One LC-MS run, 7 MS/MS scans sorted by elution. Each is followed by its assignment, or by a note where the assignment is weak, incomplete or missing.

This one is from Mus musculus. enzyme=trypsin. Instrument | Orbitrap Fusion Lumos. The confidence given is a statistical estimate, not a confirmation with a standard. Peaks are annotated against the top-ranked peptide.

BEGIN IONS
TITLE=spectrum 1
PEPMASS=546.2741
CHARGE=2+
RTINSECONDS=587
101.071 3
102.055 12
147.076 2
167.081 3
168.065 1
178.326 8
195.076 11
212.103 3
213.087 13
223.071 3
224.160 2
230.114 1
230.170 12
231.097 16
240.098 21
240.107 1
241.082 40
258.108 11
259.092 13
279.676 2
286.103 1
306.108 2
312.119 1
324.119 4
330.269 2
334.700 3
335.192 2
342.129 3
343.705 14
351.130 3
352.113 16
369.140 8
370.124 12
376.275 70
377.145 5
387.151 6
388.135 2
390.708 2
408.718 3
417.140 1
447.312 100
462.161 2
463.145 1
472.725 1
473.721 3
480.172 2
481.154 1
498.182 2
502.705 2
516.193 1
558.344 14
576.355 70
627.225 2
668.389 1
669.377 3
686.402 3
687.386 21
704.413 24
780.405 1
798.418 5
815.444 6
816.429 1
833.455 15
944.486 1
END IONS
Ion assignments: -
Interpretation: unidentified

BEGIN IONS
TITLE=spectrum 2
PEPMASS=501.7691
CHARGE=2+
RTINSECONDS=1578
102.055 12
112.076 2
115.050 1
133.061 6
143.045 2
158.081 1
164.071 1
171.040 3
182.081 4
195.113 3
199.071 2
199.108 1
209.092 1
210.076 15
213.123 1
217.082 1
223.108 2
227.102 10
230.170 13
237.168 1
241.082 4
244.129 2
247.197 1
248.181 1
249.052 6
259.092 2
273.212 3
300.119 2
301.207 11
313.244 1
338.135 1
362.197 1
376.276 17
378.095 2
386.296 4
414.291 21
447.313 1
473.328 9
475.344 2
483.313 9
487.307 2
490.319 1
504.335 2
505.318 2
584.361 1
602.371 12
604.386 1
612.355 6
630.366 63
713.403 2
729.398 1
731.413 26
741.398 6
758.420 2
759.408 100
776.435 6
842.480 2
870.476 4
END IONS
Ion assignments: -
Interpretation: no confident match

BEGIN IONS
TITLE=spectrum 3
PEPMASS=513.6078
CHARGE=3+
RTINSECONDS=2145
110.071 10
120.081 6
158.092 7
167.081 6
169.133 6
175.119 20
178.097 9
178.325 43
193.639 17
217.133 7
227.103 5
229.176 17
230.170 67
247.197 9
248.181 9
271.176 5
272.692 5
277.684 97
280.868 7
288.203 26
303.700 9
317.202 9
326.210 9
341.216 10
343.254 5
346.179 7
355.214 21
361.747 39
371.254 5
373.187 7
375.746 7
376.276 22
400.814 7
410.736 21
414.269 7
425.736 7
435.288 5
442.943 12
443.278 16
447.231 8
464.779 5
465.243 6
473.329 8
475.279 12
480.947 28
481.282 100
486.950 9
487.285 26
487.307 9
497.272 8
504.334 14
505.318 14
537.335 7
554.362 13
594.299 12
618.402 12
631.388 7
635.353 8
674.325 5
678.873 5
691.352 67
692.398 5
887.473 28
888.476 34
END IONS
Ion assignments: 120.081 immonium F | 158.092 y1-17 | 175.119 y1 | 193.639 b1(2+) | 230.170 whole tag | 277.684 b3-98(2+) | 326.210 b4-98(2+) | 346.179 y6(2+) | 373.187 int. PFQ | 375.746 b5-98(2+) | 447.231 y4 | 480.947 parent-98(3+) | 554.362 b3-98 | 594.299 y5 | 674.325 y6-17 | 691.352 y6 | 887.473 y8
Interpretation: [TMT6plex]-RVS[Phospho]PVPFQSGR (0.95)

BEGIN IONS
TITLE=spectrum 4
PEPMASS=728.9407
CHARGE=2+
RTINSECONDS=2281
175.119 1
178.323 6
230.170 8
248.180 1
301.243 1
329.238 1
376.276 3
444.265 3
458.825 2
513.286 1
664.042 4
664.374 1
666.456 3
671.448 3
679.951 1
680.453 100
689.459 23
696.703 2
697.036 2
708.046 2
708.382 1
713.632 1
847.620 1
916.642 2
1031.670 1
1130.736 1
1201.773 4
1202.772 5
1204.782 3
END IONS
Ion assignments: -
Interpretation: no peptide assigned

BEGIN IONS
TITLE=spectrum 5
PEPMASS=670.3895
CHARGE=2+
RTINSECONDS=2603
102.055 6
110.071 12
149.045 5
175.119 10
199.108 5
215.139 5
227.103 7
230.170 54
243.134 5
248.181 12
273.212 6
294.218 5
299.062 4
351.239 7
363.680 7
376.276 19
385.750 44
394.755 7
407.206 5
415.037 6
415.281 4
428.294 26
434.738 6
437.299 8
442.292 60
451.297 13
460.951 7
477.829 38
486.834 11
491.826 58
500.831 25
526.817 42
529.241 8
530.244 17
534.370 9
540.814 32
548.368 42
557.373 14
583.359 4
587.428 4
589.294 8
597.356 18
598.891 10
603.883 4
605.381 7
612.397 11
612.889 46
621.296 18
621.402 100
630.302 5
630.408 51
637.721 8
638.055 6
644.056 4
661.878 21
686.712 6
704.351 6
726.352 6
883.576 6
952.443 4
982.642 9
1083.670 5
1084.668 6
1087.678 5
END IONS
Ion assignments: -
Interpretation: none found

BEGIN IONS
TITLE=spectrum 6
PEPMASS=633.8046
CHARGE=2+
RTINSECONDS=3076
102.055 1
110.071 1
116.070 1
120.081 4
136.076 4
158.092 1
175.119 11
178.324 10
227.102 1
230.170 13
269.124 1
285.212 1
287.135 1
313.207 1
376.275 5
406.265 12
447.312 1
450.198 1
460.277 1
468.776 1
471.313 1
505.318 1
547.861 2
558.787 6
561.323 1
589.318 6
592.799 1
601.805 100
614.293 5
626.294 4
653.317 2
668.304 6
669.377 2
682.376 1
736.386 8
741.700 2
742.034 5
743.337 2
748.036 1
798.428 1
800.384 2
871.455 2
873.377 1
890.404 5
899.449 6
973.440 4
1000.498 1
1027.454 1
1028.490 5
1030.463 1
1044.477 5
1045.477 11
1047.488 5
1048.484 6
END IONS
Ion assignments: 102.055 immonium E | 120.081 immonium F | 136.076 immonium Y | 158.092 y1-17 | 175.119 y1 | 230.170 whole tag | 287.135 y2-17 | 450.198 y3-17 | 460.277 b2-64 | 589.318 b3-64 | 601.805 parent-64(2+) | 614.293 y4 | 653.317 b3 | 736.386 b4-64 | 743.337 y5 | 800.384 b4 | 873.377 y6-17 | 890.404 y6 | 899.449 b5-64 | 1028.490 b6-64
Interpretation: [TMT6plex]-M[Oxidation]FEFYER (0.90)

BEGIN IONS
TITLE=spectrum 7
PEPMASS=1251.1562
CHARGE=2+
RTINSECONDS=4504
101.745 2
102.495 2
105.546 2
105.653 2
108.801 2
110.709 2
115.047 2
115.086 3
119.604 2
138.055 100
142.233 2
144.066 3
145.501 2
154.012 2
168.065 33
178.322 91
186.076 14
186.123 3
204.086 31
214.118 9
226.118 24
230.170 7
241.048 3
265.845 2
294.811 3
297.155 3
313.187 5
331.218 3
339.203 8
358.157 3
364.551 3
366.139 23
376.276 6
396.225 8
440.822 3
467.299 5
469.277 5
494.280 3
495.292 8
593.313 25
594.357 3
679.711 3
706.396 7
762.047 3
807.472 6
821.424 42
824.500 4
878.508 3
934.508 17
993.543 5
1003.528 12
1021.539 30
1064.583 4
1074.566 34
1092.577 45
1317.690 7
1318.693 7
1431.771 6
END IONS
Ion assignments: -
Interpretation: none found